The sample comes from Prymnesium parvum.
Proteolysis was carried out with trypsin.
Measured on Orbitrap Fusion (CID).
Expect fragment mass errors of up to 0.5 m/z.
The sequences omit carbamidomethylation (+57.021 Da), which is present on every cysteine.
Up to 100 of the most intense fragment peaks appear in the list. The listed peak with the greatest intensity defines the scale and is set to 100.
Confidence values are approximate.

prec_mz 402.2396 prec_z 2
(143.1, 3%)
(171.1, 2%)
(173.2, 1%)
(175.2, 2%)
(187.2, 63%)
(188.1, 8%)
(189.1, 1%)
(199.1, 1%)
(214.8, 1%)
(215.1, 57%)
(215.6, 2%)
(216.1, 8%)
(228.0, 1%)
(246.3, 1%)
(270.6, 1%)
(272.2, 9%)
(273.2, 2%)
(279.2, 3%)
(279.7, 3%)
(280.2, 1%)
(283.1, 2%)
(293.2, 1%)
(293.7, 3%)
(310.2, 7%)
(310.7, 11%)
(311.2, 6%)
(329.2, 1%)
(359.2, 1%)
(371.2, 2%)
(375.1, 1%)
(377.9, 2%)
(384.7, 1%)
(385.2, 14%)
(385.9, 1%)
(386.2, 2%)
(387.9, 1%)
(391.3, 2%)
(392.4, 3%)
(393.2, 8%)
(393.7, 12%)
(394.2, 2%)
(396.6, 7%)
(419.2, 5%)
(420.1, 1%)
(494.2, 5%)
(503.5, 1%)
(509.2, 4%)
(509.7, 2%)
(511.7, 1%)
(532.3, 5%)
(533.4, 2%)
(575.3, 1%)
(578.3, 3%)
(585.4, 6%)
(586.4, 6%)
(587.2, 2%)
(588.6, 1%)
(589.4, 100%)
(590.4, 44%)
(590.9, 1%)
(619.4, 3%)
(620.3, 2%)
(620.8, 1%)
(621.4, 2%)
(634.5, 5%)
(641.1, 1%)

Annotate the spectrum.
{"y1": 175.2, "y3": 385.2, "y5": 589.4, "b2": 215.1, "b4": 419.2, "a2": 187.2, "y2 or b3": 272.2, "prec-H2O++": 393.2, "b4 iso1": 420.1, "y5 iso1": 590.4}

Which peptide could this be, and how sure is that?
TLGFLPR
Match confidence: 95%

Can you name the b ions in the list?
b2 and b4.